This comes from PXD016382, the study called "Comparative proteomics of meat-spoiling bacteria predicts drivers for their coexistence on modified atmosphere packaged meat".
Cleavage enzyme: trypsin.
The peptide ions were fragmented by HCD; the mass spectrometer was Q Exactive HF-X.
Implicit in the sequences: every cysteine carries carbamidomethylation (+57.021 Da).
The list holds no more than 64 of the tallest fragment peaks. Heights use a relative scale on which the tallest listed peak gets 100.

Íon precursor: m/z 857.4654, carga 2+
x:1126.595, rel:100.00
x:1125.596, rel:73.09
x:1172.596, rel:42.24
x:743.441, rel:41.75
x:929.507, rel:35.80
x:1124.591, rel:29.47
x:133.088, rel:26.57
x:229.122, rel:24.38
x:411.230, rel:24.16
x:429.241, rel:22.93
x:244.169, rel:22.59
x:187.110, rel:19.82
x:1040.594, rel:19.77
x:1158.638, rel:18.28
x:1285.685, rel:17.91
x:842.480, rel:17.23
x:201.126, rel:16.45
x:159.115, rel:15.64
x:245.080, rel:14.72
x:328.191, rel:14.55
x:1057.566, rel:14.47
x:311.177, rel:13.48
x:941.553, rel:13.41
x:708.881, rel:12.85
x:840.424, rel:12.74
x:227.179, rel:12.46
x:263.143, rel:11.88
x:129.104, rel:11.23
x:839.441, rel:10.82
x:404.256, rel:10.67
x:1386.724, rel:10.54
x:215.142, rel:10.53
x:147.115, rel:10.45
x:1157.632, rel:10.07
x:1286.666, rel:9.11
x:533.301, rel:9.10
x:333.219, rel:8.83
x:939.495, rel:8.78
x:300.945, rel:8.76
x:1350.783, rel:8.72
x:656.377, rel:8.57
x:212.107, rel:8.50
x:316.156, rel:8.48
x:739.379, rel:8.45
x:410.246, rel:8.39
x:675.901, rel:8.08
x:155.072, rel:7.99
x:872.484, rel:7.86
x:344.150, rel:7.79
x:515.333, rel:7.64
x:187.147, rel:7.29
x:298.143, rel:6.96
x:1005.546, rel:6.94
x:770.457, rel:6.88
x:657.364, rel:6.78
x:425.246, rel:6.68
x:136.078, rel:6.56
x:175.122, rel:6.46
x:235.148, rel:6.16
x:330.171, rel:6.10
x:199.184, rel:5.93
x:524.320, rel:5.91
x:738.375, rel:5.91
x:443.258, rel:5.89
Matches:
* IDVTLDQGEPIEASVK: almost certain
Modifications: none; Calculated monoisotopic mass: 1712.8832 Da; Mass error: +19.2 ppm; Intensity explained: 35%; Bonds covered: 12 of 15; Precursor neutral mass: 1712.916 Da; Order taken from the database: I1-D2, P10-I11, S14-V15
Annotation:
x:1126.595, rel:100.00, id:?
x:1125.596, rel:73.09, id:?
x:1172.596, rel:42.24, id:y11
x:743.441, rel:41.75, id:y7
x:929.507, rel:35.80, id:y9
x:1124.591, rel:29.47, id:?
x:133.088, rel:26.57, id:?
x:229.122, rel:24.38, id:b2
x:411.230, rel:24.16, id:b4-H2O
x:429.241, rel:22.93, id:b4
x:244.169, rel:22.59, id:?
x:187.110, rel:19.82, id:?
x:1040.594, rel:19.77, id:?
x:1158.638, rel:18.28, id:?
x:1285.685, rel:17.91, id:y12
x:842.480, rel:17.23, id:?
x:201.126, rel:16.45, id:a2
x:159.115, rel:15.64, id:?
x:245.080, rel:14.72, id:?
x:328.191, rel:14.55, id:b3
x:1057.566, rel:14.47, id:y10
x:311.177, rel:13.48, id:?
x:941.553, rel:13.41, id:?
x:708.881, rel:12.85, id:?
x:840.424, rel:12.74, id:?
x:227.179, rel:12.46, id:?
x:263.143, rel:11.88, id:?
x:129.104, rel:11.23, id:y1-H2O
x:839.441, rel:10.82, id:?
x:404.256, rel:10.67, id:y4
x:1386.724, rel:10.54, id:y13
x:215.142, rel:10.53, id:?
x:147.115, rel:10.45, id:y1
x:1157.632, rel:10.07, id:?
x:1286.666, rel:9.11, id:?
x:533.301, rel:9.10, id:y5
x:333.219, rel:8.83, id:y3
x:939.495, rel:8.78, id:?
x:300.945, rel:8.76, id:?
x:1350.783, rel:8.72, id:?
x:656.377, rel:8.57, id:?
x:212.107, rel:8.50, id:?
x:316.156, rel:8.48, id:int. DVT
x:739.379, rel:8.45, id:?
x:410.246, rel:8.39, id:?
x:675.901, rel:8.08, id:?
x:155.072, rel:7.99, id:?
x:872.484, rel:7.86, id:y8
x:344.150, rel:7.79, id:?
x:515.333, rel:7.64, id:?
x:187.147, rel:7.29, id:?
x:298.143, rel:6.96, id:int. DVT-H2O
x:1005.546, rel:6.94, id:?
x:770.457, rel:6.88, id:?
x:657.364, rel:6.78, id:?
x:425.246, rel:6.68, id:?
x:136.078, rel:6.56, id:?
x:175.122, rel:6.46, id:?
x:235.148, rel:6.16, id:?
x:330.171, rel:6.10, id:int. TLD
x:199.184, rel:5.93, id:?
x:524.320, rel:5.91, id:b5-H2O
x:738.375, rel:5.91, id:?
x:443.258, rel:5.89, id:?